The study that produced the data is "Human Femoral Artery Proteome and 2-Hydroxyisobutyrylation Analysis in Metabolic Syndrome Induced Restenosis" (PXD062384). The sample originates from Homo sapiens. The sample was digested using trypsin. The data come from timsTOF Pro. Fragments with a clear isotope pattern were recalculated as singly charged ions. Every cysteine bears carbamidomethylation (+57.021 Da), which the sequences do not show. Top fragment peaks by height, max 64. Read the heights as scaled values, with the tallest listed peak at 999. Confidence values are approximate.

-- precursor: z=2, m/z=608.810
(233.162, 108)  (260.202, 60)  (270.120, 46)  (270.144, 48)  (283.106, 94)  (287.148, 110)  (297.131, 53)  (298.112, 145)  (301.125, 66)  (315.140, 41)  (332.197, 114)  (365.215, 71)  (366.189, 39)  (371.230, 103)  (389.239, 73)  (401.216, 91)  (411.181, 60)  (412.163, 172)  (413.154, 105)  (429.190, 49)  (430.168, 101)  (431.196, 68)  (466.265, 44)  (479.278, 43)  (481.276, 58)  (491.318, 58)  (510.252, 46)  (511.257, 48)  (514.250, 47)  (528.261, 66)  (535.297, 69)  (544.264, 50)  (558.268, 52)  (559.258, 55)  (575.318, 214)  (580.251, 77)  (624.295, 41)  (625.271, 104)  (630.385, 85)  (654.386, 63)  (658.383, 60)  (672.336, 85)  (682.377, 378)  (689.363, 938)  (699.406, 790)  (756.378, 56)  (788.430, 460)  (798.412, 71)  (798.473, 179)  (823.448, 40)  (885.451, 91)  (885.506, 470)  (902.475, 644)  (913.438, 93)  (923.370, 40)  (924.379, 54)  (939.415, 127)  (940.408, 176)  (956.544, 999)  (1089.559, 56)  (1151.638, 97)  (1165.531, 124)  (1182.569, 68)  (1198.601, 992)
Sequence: QWNVNWEIK
Conf.: confident
Mods: none
Explained intensity: 37%
Bonds covered: 6 of 8
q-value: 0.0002
Source protein: Fermitin family homolog 2 (FERMT2, Q96AC1)
Species: Homo sapiens
Order taken from the database: Q1-W2, I8-K9
Fragment annotation: 260.202 y2, 389.239 y3, 575.318 y4, 689.363 y5, 788.430 y6, 902.475 y7, 315.140 b2, 429.190 b3, 528.261 b4, 371.230 y3-H2O, 672.336 y5-NH3, 885.451 y7-NH3, 297.131 b2-H2O, 411.181 b3-H2O, 412.163 b3-NH3, 510.252 b4-H2O, 624.295 b5-H2O, 625.271 b5-NH3, 939.415 b7-H2O, 940.408 b7-NH3, 287.148 a2